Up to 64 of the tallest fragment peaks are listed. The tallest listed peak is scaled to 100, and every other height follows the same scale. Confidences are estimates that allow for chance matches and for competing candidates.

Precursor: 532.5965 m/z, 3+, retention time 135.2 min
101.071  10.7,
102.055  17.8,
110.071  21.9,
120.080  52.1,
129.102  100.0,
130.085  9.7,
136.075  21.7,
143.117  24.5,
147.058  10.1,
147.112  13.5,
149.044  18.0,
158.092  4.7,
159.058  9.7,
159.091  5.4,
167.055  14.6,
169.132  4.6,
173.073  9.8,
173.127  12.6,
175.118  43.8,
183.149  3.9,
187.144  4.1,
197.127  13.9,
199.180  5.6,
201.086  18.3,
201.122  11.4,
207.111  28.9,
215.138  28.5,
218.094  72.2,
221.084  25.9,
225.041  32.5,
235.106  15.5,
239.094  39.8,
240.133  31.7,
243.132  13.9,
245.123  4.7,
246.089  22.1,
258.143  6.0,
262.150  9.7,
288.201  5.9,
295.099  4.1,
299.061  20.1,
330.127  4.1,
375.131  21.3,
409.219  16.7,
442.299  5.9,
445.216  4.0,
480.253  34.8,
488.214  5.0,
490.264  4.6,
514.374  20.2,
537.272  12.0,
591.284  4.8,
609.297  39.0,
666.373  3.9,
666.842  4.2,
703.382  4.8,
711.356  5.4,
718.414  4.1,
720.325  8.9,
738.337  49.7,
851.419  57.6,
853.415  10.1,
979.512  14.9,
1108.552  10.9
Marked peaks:
m/z 175.12: y1 +R
m/z 262.15: y2 +S
m/z 409.22: y3 +F
m/z 480.25: y4 +A
m/z 609.30: y5 +E
m/z 738.34: y6 +E
m/z 851.42: y7 +L
m/z 979.51: y8 +K
m/z 490.26: y8++
m/z 1108.55: y9 +E
m/z 711.36: y12++ +AEL
m/z 246.09: b2 +(carb)-MA
m/z 375.13: b3 +E
m/z 488.21: b4 +L
m/z 158.09: y1-NH3
m/z 245.12: y2-NH3
m/z 591.28: y5-H2O
m/z 720.33: y6-H2O
m/z 666.84: y11-H2O++
m/z 147.06: a1
m/z 218.09: a2
m/z 201.09: internal AE
m/z 207.11: internal FS-CO
m/z 215.14: internal EL-CO
m/z 235.11: internal FS
m/z 240.13: internal EK-H2O
m/z 243.13: internal EL
m/z 258.14: internal EK
m/z 330.13: internal EEA
m/z 102.06: immonium E
m/z 120.08: immonium F
Peptide: (carb)-MAELEKLEEAFSR [confident]
Modified residues: carbamylation on the N-terminus
Elemental formula: C68H110N18O24S
Calculated mass: 1594.7661 Da
Mass error: +1.0 ppm
Precursor neutral mass: 1594.768 Da

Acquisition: The sample comes from Homo sapiens. Peptides were generated by digestion with trypsin. How were the ions fragmented? By HCD.